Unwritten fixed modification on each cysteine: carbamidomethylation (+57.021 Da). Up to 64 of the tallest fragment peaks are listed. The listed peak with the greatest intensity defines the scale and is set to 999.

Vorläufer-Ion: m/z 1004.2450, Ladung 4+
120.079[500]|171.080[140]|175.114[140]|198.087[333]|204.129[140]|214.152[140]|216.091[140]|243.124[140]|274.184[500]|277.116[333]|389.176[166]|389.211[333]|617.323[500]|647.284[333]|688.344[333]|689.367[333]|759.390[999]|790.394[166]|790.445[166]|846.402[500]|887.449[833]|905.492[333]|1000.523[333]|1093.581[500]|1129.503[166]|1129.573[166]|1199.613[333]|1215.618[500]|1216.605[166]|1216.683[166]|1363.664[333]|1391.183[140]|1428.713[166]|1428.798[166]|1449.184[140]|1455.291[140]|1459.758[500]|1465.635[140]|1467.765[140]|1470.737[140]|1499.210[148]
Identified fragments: y7 759.390; y8 887.449; immonium F 120.079; y2 274.184; y5 617.323; y11 1215.618; b2 277.116; y3 389.211; y9 1000.523; y1 175.114
Peptide call: FEAPECLFQPHLVDVESPGVGETLFNTIQAADLDVR [tentative]

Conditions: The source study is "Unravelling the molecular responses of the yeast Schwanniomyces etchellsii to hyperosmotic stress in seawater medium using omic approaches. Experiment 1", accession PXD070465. Experimental condition: organism: Schwanniomyces etchellsii; strain: CECT 11406; material: yeast cells. Digest: trypsin. Instrument used: TripleTOF 6600+.